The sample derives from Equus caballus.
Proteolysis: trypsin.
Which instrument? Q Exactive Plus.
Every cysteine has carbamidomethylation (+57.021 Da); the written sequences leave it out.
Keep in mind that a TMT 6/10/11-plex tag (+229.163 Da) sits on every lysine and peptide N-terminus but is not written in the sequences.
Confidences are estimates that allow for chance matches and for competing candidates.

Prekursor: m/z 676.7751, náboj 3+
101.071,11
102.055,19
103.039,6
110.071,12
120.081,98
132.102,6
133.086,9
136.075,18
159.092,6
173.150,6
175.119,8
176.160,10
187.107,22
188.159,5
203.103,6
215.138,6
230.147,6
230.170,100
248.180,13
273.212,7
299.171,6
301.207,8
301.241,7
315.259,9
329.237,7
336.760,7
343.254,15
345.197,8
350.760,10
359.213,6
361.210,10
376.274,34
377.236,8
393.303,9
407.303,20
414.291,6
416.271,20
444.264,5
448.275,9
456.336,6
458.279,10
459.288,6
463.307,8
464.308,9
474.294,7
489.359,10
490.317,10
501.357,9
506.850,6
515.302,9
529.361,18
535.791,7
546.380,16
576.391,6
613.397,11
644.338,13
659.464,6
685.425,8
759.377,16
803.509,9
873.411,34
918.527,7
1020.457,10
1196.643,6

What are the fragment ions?
230.170 is whole tag, 350.760 is b2 2+, 376.274 is y1, 407.303 is b3 2+, 489.359 is y2, 529.361 is y3-NH3, 546.380 is y3, 613.397 is b7 2+, 659.464 is y4, 685.425 is b9 2+, 803.509 is y6

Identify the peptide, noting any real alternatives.
- KILPTVDGSLGLK | firm, 98%

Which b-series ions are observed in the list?
b2, b3, b7 and b9.

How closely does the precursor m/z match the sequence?
+3.5 ppm, based on a calculated m/z of 676.7727.